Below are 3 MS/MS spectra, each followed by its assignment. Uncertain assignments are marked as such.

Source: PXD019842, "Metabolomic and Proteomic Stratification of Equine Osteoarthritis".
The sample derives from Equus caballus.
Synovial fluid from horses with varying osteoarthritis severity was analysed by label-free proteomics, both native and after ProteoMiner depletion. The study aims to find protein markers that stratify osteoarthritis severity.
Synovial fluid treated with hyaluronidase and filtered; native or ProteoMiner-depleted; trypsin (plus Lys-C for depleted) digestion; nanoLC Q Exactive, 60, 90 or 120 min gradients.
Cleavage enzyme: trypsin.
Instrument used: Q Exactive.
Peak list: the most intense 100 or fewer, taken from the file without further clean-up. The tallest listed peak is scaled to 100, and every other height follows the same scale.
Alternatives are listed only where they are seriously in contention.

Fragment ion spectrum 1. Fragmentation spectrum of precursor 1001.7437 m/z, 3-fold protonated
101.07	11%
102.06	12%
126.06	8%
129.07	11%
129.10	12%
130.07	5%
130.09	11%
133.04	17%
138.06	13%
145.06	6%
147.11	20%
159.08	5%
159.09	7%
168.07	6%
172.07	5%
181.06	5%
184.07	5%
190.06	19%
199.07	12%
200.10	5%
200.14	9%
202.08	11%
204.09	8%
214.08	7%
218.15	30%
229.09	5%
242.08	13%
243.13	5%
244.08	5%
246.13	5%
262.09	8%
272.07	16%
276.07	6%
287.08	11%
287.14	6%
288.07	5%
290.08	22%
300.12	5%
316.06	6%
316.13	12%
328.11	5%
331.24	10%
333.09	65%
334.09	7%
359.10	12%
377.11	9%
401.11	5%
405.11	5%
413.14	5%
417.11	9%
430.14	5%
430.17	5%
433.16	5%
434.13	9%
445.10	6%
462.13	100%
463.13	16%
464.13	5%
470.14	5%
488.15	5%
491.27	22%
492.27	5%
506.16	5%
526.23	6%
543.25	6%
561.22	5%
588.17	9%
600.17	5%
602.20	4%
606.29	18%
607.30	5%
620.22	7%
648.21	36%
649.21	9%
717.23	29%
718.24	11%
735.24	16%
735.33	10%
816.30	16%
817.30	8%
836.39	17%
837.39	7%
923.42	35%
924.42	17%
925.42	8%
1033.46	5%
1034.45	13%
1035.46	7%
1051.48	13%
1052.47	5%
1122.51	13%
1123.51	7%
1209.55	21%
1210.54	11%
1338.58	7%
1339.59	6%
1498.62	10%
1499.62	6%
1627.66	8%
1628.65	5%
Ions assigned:
147.11	y1
218.15	y2
331.24	y3
491.27	y4
606.29	y5
735.33	y6
836.39	y7
923.42	y8
1051.48	y9
1122.51	y10
1209.55	y11
1338.58	y12
1498.62	y13
1627.66	y14
333.09	b2
462.13	b3
648.21	b4
735.24	b5
129.10	y1-H2O
130.09	y1-NH3
200.14	y2-H2O
1033.46	y9-H2O
1034.45	y9-NH3
717.23	b5-H2O
816.30	b6-H2O
190.06	a1
434.13	a3
620.22	a4
145.06	int(SG)
159.08	int(SA)
172.07	int(GN)
184.07	int(NS-H2O)
200.10	int(AQ)
202.08	int(NS)
229.09	int(GGN)
243.13	int(IE)
262.09	int(EC[Carbamidomethyl]-CO)
272.07	int(EC[Carbamidomethyl]-H2O)
276.07	int(DC[Carbamidomethyl])
287.14	int(SAQ)
290.08	int(EC[Carbamidomethyl])
316.13	int(NSGG)
359.10	int(C[Carbamidomethyl]ES-H2O)
377.11	int(C[Carbamidomethyl]ES)
405.11	int(EDC[Carbamidomethyl])
433.16	int(STED)
506.16	int(EC[Carbamidomethyl]ES)
101.07	imm. Q
102.06	imm. E
133.04	imm. C(cam)
159.09	imm. W
334.09	b2 M+1
463.13	b3 M+1
492.27	y4 M+1
607.30	y5 M+1
649.21	b4 M+1
718.24	b5-H2O M+1
817.30	b6-H2O M+1
837.39	y7 M+1
924.42	y8 M+1
925.42	y8 M+2
1035.46	y9-NH3 M+1
1052.47	y9 M+1
1123.51	y10 M+1
1210.54	y11 M+1
1339.59	y12 M+1
1499.62	y13 M+1
1628.65	y14 M+1
Likeliest peptide: [Carbamidomethyl]-C[Carbamidomethyl]DEWSVNSGGNIEC[Carbamidomethyl]ESAQSTEDC[Carbamidomethyl]IAK - 75%; something else - 25%

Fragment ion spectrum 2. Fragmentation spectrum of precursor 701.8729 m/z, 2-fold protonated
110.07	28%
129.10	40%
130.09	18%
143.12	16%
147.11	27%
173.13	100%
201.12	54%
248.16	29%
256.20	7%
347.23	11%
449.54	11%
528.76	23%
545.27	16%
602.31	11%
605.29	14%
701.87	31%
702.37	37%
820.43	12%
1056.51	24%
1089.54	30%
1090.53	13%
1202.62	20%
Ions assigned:
147.11	y1
248.16	y2
347.23	y3
820.43	y7
1089.54	y10
545.27	y10^2
1202.62	y11
201.12	b2
1056.51	b10
528.76	b10^2
129.10	y1-H2O
130.09	y1-NH3
173.13	a2
701.87	precursor^2
110.07	imm. H
702.37	precursor^2 M+1
1090.53	y10 M+1
Likeliest peptide: TVIGPDGHKEVTK with a sodium ion in place of a proton (+21.982 Da) (unlocalised) - 90%

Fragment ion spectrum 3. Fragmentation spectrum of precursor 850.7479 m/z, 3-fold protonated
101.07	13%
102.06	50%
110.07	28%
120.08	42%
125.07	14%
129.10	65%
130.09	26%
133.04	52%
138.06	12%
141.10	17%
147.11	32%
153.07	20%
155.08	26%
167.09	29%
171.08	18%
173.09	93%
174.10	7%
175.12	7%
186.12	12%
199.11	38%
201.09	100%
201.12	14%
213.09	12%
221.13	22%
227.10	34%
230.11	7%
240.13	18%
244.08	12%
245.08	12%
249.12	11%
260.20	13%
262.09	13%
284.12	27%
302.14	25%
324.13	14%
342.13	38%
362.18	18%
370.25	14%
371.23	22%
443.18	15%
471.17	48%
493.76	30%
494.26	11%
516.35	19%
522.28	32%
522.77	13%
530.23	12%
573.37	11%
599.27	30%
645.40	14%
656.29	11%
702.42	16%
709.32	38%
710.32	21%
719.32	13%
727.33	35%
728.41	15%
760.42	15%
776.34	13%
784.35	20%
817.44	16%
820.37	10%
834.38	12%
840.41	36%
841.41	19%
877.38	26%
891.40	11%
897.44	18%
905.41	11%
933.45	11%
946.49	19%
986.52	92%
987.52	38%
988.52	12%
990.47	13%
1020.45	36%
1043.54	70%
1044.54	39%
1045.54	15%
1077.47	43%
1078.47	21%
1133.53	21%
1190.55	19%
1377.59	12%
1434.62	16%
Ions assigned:
147.11	y1
260.20	y2
516.35	y4
645.40	y5
760.42	y6
946.49	y7
1043.54	y8
522.28	y8^2
201.09	b2
302.14	b3
834.38	b7
905.41	b8
1020.45	b9
1133.53	b10
129.10	y1-H2O
130.09	y1-NH3
370.25	y3-H2O
371.23	y3-NH3
284.12	b3-H2O
173.09	a2
324.13	int(HAD)
656.29	int(PE[Carbamidomethyl]DEK)
784.35	int(PE[Carbamidomethyl]DEKQ)
101.07	imm. Q
102.06	imm. E
110.07	imm. H
120.08	imm. F
133.04	imm. C(cam)
174.10	a2 M+1
522.77	y8^2 M+1
1044.54	y8 M+1
1045.54	y8 M+2
Likeliest peptide: AETFTFHADIC[Carbamidomethyl]TLPE[Carbamidomethyl]DEKQIK - 20%; AETFTFHADIC[Carbamidomethyl]TLPEDE[Carbamidomethyl]KQIK - 20%; AETFTFHADIC[Carbamidomethyl]TLPEDEK[Carbamidomethyl]QIK - 15%; AETFTFHADIC[Carbamidomethyl]TLPED[Carbamidomethyl]EKQIK - 10%; something else - 35%